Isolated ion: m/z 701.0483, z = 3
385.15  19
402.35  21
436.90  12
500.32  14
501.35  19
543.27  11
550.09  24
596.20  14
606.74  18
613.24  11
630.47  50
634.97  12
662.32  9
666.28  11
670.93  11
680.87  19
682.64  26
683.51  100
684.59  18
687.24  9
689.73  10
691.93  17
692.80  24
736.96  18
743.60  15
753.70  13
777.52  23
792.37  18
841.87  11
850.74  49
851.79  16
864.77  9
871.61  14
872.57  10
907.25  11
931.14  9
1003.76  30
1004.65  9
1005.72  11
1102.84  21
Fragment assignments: 501.35 = y4, 630.47 = y5 +E, 743.60 = y6 +L, 871.61 = y7 +Q, 550.09 = y9^2+ +VQ, 606.74 = y10^2+ +I, 777.52 = b7, 1003.76 = b9 +LI, 1102.84 = b10 +V, 907.25 = b16^2+, 402.35 = y3 or b4, 850.74 = y14^2+ or b15^2+, 1004.65 = b9 13C
Peptide: DGQTFLDLIVQQLEVLNR (confidence 99%)
Modified residues: none | Precursor error: +0.7 ppm | Cleavages seen: 9 of 17 | Measured neutral mass: 2100.123 Da | Stretches of unproven order: D1-D7, V15-L16, N17-R18

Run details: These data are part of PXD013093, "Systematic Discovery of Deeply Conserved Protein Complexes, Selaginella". Taxonomy: Selaginella moellendorffii. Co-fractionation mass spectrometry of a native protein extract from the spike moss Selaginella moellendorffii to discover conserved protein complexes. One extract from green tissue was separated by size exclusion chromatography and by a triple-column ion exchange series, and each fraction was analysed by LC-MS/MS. The peptides come from proteins digested with trypsin. The instrument was Orbitrap Fusion Lumos. The fragment scans are low resolution (about ±0.5 m/z).